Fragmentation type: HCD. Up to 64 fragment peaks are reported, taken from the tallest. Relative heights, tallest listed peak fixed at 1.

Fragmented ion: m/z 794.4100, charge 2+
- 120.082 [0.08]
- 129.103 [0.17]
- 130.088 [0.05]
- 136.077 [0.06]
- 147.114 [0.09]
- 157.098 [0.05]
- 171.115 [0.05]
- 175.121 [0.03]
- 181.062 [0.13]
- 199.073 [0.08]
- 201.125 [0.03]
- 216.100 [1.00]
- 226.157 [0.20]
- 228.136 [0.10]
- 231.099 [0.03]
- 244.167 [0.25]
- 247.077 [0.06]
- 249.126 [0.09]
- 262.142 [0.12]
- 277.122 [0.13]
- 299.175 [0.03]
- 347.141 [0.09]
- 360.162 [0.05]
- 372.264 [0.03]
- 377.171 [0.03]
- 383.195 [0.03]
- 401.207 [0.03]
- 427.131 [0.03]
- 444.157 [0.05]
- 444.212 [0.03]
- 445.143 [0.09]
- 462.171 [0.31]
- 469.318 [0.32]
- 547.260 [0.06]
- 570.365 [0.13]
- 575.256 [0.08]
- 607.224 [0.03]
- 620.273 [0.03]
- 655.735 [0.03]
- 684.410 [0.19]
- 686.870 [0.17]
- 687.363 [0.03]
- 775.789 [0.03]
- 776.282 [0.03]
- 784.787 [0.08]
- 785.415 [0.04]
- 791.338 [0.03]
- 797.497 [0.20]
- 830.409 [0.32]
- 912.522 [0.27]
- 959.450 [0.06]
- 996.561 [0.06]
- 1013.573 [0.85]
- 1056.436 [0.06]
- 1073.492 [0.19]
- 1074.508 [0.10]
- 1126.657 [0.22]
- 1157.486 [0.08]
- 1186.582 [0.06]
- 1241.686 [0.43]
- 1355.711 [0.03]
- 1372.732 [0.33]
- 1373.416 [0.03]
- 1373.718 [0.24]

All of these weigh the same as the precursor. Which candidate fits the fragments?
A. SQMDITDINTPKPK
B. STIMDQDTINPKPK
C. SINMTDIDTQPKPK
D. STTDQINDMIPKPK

(A)

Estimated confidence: confident, 99%
Peaks accounted for: 216.100 = b2, 1013.573 = y9, 1241.686 = y11, 1372.732 = y12, 469.318 = y4, 462.171 = b4, 912.522 = y8, 244.167 = y2, 1126.657 = y10, 797.497 = y7, 226.157 = y2-18, 684.410 = y6, 129.103 = y1-18, 686.870 = y12^2+, 570.365 = y5, 228.136 = internal-IN, 147.114 = y1, 445.143 = b4-17, 347.141 = b3, 575.256 = b5, 199.073 = b2-17, 247.077 = internal-MD, 547.260 = a5, 360.162 = internal-MDI, 444.157 = b4-18, 130.088 = y1-17, 785.415 = precursor-18^2+, 444.212 = internal-TDIN, 372.264 = y3, 1355.711 = y12-17, 791.338 = b7